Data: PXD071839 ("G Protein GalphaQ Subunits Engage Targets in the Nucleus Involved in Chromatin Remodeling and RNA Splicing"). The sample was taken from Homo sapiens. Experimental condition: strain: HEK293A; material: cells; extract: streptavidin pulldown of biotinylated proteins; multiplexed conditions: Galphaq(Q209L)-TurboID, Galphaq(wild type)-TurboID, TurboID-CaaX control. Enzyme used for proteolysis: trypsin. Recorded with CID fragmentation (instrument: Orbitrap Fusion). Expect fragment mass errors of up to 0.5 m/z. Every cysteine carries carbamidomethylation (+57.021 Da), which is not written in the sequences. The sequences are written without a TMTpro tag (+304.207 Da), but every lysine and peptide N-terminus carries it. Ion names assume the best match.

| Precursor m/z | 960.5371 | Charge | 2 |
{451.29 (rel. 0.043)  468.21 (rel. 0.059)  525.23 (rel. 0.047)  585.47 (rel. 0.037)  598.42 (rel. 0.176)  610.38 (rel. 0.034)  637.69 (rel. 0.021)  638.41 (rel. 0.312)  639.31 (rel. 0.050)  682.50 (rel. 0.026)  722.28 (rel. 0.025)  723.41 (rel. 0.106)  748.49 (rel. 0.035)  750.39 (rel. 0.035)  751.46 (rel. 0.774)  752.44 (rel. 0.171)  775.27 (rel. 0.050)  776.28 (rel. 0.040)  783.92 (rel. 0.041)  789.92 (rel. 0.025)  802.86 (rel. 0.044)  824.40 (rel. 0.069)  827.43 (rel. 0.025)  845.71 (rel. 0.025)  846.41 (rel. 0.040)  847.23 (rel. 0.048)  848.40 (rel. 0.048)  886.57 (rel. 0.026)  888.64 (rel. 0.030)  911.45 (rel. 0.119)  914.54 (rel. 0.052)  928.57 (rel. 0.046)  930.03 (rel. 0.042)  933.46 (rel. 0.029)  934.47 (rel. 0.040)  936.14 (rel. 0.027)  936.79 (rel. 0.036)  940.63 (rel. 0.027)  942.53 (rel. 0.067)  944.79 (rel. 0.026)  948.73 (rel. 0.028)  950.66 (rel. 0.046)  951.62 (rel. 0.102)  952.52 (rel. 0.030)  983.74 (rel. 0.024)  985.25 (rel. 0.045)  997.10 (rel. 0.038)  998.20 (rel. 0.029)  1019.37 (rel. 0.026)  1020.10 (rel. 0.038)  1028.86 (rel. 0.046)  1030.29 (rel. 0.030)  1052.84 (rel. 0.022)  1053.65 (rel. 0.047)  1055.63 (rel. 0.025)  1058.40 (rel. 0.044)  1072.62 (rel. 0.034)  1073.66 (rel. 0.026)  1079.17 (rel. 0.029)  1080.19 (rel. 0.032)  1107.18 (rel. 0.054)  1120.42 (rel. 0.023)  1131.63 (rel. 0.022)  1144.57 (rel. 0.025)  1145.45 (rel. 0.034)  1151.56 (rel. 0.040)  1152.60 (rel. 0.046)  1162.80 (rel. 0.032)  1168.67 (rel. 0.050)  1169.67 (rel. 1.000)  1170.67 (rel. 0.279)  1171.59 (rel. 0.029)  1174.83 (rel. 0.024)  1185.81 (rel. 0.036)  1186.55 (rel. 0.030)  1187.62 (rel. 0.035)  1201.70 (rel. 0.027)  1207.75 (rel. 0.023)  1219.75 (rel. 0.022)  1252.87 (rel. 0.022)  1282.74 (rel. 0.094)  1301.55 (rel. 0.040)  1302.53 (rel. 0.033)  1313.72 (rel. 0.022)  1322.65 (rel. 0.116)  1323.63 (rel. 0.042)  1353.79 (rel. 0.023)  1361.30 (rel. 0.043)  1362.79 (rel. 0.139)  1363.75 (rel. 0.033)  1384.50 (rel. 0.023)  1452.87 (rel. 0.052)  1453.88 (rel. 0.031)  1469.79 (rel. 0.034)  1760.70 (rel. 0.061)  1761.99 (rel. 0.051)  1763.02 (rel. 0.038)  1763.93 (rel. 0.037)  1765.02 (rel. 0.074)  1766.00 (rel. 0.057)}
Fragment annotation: y1 (451.29), y2 (598.42), a3 (610.38), b3 (638.41), b3 iso1 (639.31), a4 (723.41), b4 (751.46), b4 iso1 (752.44), y4 (827.43), y5 (914.54), p-H2O^2 (951.62), y7-NH3 (1055.63), y7 (1072.62), y7 iso1 (1073.66), y8-H2O (1151.56), y8-NH3 (1152.60), y8 (1169.67), y8 iso1 (1170.67), b9 (1207.75), y9 (1282.74), b10 (1322.65), b10 iso1 (1323.63), y11 (1452.87), y11 iso1 (1453.88), b11 (1469.79)
Proposed sequence: YGLIPGTSNDFK
Confidence: near certain
Modified residues: only the fixed ones | Elemental formula: C76[13C]14H140N16[15N]4O25 | Theoretical neutral mass: 1919.0650 Da | Intensity explained: 56% | Bonds covered: 9 of 11 | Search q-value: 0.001 | Protein: Zinc finger and BTB domain-containing protein 10 (ZBTB10, Q96DT7) | Position in protein: 673-684 | Taxon: Homo sapiens | Precursor neutral mass: 1919.060 Da